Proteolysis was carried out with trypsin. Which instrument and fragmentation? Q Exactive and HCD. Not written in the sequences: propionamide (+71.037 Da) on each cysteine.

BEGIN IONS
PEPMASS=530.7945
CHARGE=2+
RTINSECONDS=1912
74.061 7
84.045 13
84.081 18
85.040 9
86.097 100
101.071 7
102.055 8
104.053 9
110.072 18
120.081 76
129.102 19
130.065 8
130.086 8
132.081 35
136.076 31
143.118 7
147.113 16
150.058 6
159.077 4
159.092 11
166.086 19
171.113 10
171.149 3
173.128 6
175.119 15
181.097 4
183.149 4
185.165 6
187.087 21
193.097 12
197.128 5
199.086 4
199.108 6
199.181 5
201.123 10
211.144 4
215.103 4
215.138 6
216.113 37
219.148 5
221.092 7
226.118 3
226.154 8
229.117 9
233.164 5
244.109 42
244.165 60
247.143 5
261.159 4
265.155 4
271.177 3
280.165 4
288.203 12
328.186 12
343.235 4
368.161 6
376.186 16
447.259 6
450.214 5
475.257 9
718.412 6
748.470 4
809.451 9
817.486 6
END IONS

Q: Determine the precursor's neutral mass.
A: 1059.574 Da, found by subtracting 1.00728 from the m/z and multiplying the difference by 2.

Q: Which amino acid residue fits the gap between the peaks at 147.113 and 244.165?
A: With a residue mass of 97.053, proline (P) matches the gap of 97.052.

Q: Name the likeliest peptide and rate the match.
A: GWVDLFVPK [very strong]

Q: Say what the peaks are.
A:
mz,ion
86.097,Imm-L/I
120.081,Imm-F
244.165,y2
244.109,b2
216.113,a2
129.102,y1-H2O
84.081,Imm-K-NH3
376.186,internal DLF
147.113,y1
328.186,internal VDL
159.092,Imm-W
201.123,internal DL-CO
475.257,internal VDLF
229.117,internal DL
130.086,y1-NH3
226.154,y2-H2O
718.412,y6
817.486,y7
219.148,internal FV-CO
247.143,internal FV
233.164,internal LF-CO
197.128,internal VP
343.235,y3
215.103,internal VD
261.159,internal LF

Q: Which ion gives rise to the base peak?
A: m/z 86.097 is identified as Imm-L/I, representing the immonium ion of leucine or isoleucine.